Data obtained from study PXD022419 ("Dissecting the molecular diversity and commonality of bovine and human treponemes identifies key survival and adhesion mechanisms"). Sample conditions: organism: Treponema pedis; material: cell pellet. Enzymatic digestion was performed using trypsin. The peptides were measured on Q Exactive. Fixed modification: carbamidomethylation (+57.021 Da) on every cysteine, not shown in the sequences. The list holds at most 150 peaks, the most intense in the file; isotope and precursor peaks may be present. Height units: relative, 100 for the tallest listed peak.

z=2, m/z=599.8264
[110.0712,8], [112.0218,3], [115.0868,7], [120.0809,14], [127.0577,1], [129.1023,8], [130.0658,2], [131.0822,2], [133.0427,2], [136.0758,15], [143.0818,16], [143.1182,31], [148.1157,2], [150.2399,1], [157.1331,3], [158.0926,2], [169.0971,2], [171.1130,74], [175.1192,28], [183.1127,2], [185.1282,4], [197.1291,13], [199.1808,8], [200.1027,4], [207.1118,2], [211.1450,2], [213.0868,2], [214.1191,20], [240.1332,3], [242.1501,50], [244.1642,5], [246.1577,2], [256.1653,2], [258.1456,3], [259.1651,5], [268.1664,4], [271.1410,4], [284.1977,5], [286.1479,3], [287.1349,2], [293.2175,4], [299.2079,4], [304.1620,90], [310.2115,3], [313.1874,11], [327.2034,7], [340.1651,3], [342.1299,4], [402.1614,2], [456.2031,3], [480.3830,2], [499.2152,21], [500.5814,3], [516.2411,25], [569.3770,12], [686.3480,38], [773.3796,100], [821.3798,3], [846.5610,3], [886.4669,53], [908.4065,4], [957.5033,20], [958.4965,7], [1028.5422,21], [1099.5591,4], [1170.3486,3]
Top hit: VAAALSGLPDER
Certainty: 99%
Mods: none
Mass error: +2.4 ppm
Backbone bonds with an ion: 8 of 11
Protein: Adenylate/guanylate cyclase catalytic (TPE_0017, S5ZR62)
Observed mass: 1197.638 Da
Stretches of unproven order: V1-A2, G7-L8, P9-D10
Labelled peaks: [(175.1192, "y1"), (304.1620, "y2"), (516.2411, "y4"), (686.3480, "y6"), (773.3796, "y7"), (886.4669, "y8"), (957.5033, "y9"), (1028.5422, "y10"), (171.1130, "b2"), (242.1501, "b3"), (313.1874, "b4"), (158.0926, "y1-NH3"), (286.1479, "y2-H2O"), (287.1349, "y2-NH3"), (402.1614, "y3-NH3"), (499.2152, "y4-NH3"), (143.1182, "a2"), (115.0868, "internal AA-CO"), (143.0818, "internal AA"), (157.1331, "internal AL-CO"), (185.1282, "internal AL"), (211.1450, "internal LP"), (213.0868, "internal PD"), (214.1191, "internal AAA"), (240.1332, "internal LSG-H2O"), (256.1653, "internal AAL"), (258.1456, "internal LSG"), (268.1664, "internal GLP"), (327.2034, "internal AAAL"), (342.1299, "internal PDE")]